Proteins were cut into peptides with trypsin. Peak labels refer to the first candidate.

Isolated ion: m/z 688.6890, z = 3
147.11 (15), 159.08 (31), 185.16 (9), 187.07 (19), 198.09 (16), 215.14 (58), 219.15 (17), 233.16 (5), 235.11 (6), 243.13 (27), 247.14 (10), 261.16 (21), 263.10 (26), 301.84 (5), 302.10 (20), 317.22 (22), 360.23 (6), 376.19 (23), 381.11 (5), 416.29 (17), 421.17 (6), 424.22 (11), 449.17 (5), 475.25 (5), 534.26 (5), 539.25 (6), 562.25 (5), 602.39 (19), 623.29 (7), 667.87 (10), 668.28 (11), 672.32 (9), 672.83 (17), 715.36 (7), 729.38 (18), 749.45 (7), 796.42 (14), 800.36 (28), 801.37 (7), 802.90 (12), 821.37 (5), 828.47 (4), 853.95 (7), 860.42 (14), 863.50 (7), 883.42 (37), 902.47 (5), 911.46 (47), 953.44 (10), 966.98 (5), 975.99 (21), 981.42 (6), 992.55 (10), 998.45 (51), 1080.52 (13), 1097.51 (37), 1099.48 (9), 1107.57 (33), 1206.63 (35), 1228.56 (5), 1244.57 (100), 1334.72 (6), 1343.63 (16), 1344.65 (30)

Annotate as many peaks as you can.
a2 215.14 | y17++ 911.46 | y11 1206.63 | y10 1107.57 | b2 243.13 | y3 317.22 | y18++ 975.99 | y6 602.39 | y4 416.29 | y1 147.11 | y9 992.55 | y12++ 667.87 | y7 749.45 | y16++ 853.95 | y8 863.50 | y12 1334.72 | y17-H2O++ 902.47 | y18-H2O++ 966.98

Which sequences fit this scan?
1. LEDDGSLKVDENFSVVGLK: 0.99
Likely also present: GTGEDFLVFVDSKEDYNK, 3+, precursor 688.32. Ions: b2 159.08 | y3 424.22 | y4 539.25 | y5 668.28 | y7 883.42 | y8 998.45 | y9 1097.51 | y10 1244.57